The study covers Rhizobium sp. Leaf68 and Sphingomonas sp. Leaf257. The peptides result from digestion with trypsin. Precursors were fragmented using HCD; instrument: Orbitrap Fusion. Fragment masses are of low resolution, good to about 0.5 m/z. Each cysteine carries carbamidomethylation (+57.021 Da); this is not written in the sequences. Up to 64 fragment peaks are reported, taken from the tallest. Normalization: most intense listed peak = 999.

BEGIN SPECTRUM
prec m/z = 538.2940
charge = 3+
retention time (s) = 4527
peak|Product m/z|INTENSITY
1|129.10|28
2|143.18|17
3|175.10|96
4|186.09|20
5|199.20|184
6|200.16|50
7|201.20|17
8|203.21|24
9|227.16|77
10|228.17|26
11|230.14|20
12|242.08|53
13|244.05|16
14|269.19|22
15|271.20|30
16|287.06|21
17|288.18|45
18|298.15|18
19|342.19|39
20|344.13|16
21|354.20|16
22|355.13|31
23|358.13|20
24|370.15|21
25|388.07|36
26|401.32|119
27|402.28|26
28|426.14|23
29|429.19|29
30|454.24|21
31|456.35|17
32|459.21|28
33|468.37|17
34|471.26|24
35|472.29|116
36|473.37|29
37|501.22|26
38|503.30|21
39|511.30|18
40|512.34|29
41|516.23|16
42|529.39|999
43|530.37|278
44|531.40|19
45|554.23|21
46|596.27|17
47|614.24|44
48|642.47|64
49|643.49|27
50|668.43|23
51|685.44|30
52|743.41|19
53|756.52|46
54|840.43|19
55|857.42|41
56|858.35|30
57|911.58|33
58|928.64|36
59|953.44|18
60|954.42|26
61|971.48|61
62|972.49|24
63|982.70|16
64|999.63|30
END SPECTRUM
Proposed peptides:
1. LLDSGQAGDNIGALIR, 99%
Mods: none | Chemical formula: C68H117N21O24 | Calculated monoisotopic mass: 1611.8580 Da | Precursor mass error: +1.3 ppm | Share of listed intensity explained: 72% | Bond coverage: 11 of 15 | Source protein: Elongation factor Tu (tuf, A0A147J9N6) | Neutral mass: 1611.860 Da | Order taken from the database: S4-Q6, G8-D9
Ion assignments:
y1 175.10
a2 199.20
b2 227.16
y2-NH3 271.20
y2 288.18
b3 342.19
y3 401.32
y3 iso1 402.28
y4 472.29
y4 iso1 473.37
y5-NH3 512.34
y5 529.39
y5 iso1 530.37
y6 642.47
y6 iso1 643.49
b7-NH3 668.43
b7 685.44
y7 756.52
b9 857.42
y9 928.64
b10-NH3 954.42
b10 971.48
b10 iso1 972.49
y10 999.63